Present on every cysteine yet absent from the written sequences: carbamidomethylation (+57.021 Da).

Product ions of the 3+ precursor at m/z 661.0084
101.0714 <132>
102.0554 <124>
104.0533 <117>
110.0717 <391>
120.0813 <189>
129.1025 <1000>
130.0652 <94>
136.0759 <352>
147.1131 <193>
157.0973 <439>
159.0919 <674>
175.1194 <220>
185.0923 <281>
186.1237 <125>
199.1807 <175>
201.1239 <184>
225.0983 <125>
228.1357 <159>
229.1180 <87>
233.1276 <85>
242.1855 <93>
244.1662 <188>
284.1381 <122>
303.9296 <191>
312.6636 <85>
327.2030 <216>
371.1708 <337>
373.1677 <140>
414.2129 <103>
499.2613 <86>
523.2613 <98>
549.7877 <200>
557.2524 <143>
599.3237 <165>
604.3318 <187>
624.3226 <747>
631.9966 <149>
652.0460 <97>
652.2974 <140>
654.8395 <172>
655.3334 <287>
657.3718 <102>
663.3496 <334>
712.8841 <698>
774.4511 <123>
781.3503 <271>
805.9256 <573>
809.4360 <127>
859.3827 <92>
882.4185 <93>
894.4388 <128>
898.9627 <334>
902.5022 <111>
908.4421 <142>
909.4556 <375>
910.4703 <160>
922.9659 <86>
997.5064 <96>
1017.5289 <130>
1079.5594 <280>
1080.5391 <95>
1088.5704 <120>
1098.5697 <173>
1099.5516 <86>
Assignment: SPWWVQVTSTGKPGHASR
Estimated probability: 99%
Lower-ranked matches: nothing close
Monoisotopic mass: 1979.9966 Da; Precursor error: +3.4 ppm; Intensity explained: 58%; Bonds covered: 11 of 17; Source protein: N-acyl-aliphatic-L-amino acid amidohydrolase (Acy1, A0A0R4J050); Protein positions: 192-209; Precursor neutral mass: 1980.003 Da; Stretches of unproven order: S9-T10, G11-K12, P13-S17
Labelled peaks:
| m/z | ion |
|---|---|
| 175.12 | y1 +R |
| 624.32 | y6 |
| 312.66 | y6^2 |
| 809.44 | y8 +GK |
| 997.51 | y10 +ST |
| 499.26 | y10^2 |
| 1098.57 | y11 +T |
| 549.79 | y11^2 |
| 599.32 | y12^2 +V |
| 663.35 | y13^2 +Q |
| 712.88 | y14^2 +V |
| 805.93 | y15^2 +W |
| 898.96 | y16^2 +W |
| 632.00 | y17^3 +P |
| 185.09 | b2 +SP |
| 371.17 | b3 +W |
| 557.25 | b4 +W |
| 1080.54 | y11-H2O |
| 654.84 | y13-NH3^2 |
| 157.10 | a2 |
| 655.33 | parent-NH3^3 |
| 186.12 | GK internal |
| 201.12 | VT internal |
| 228.14 | VQ internal |
| 284.14 | PW internal |
| 327.20 | VQV internal |
| 373.17 | WW internal |
| 414.21 | WVQ internal |
| 101.07 | imm(Q) |
| 110.07 | imm(H) |
| 159.09 | imm(W) |

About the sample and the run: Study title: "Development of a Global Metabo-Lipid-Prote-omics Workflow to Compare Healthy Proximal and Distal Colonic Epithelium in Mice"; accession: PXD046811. The sample material stems from Mus musculus. Sample conditions: genotype: wild type; health: healthy. The protein sample was treated with trypsin for digestion. Fragment spectra were generated by HCD and measured on Q Exactive HF-X.